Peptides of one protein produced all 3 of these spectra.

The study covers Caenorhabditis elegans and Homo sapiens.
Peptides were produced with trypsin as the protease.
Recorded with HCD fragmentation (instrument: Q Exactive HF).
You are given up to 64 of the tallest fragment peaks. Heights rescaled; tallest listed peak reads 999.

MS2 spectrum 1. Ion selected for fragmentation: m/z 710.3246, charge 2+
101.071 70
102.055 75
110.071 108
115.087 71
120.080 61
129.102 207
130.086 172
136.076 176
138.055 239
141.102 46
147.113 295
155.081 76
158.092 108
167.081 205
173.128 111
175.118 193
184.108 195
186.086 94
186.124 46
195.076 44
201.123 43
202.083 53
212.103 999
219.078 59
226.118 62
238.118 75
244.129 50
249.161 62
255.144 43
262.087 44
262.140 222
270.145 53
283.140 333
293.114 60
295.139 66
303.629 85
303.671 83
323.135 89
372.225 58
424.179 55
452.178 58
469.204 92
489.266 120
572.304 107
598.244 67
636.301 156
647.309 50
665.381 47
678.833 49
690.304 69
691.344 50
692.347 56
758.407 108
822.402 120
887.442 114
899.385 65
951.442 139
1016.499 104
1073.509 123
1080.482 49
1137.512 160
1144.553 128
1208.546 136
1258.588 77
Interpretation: PNAGEESVM[Oxidation]NLDK, probability 0.99
Peaks accounted for: imm(E) (102.055), y1-H2O (129.102), y1-NH3 (130.086), y1 (147.113), internal NA-CO (158.092), a2 (184.108), internal NA (186.086), b2-NH3 (195.076), b2 (212.103), y2-H2O (244.129), a3 (255.144), internal M[Oxidation]N (262.087), y2 (262.140), b3 (283.140), b4-NH3 (323.135), b5-NH3 (452.178), b5 (469.204), y4 (489.266), y5-CH4SO (572.304), b6 (598.244), y5 (636.301), y7-CH4SO (758.407), y7 (822.402), y8-CH4SO (887.442), y8 (951.442), y10-CH4SO (1073.509), y9 (1080.482), y10 (1137.512), y11-CH4SO (1144.553), y11 (1208.546), y12-CH4SO (1258.588)

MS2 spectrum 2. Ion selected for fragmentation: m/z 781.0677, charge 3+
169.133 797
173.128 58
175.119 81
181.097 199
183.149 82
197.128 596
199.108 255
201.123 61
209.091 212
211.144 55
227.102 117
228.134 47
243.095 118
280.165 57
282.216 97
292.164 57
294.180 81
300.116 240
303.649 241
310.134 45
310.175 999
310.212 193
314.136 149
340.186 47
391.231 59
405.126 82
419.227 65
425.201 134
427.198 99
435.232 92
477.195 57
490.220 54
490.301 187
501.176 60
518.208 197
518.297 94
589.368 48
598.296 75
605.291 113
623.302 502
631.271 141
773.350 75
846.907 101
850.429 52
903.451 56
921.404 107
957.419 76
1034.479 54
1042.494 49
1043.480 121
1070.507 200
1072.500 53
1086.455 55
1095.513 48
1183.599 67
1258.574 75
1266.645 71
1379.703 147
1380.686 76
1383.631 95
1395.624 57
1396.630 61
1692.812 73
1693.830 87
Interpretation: EPIPVLPTVHYNMGGIPTN[Deamidated]YK, probability 0.99
Peaks accounted for: a2 (199.108), b2-H2O (209.091), b2 (227.102), internal GGI (228.134), y2-H2O (292.164), y2 (310.175), internal IPV (310.212), internal PTN[Deamidated] (314.136), b3 (340.186), b4-H2O (419.227), y3 (425.201), internal PTVH (435.232), internal PTN[Deamidated]Y (477.195), b5-H2O (518.297), internal PTVHY (598.296), y5-H2O (605.291), y5 (623.302), y15++ (846.907), y8 (850.429), y16++ (903.451), y10 (1095.513), y11 (1258.574), y12 (1395.624), y12 iso1 (1396.630), y15 (1692.812)

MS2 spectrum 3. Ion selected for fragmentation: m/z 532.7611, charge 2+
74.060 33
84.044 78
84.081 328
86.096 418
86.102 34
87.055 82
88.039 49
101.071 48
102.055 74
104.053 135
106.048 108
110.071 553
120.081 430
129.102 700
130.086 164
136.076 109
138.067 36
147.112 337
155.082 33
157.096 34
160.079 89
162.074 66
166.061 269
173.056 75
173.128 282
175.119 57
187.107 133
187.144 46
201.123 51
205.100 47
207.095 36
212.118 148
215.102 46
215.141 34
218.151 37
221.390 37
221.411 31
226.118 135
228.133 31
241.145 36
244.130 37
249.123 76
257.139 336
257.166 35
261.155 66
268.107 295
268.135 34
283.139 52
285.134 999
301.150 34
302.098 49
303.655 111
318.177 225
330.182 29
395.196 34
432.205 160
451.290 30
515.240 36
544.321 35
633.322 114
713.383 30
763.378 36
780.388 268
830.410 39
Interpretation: FHFTVDGNK, probability 0.99
Peaks accounted for: imm(T) (74.060), imm(K-NH3) (84.081), imm(N) (87.055), imm(D) (88.039), imm(H) (110.071), imm(F) (120.081), y1-H2O (129.102), y1-NH3 (130.086), y1 (147.112), internal DG (173.056), internal TV-CO (173.128), internal VD-CO (187.107), internal TV (201.123), internal VD (215.102), y2-NH3 (244.130), internal FT (249.123), a2 (257.139), y2 (261.155), b2 (285.134), y3-NH3 (301.150), y3 (318.177), b3 (432.205), b4-H2O (515.240), y6 (633.322), y7 (780.388)

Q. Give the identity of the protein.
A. Succinate dehydrogenase [ubiquinone] flavoprotein subunit, mitochondrial (SDHA, P31040, Homo sapiens).

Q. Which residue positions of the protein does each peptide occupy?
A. FHFTVDGNK (33-41), EPIPVLPTVHYNMGGIPTNYK (398-418), PNAGEESVMNLDK (486-498).

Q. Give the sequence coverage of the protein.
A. 6% coverage, from 43 of 664 residues.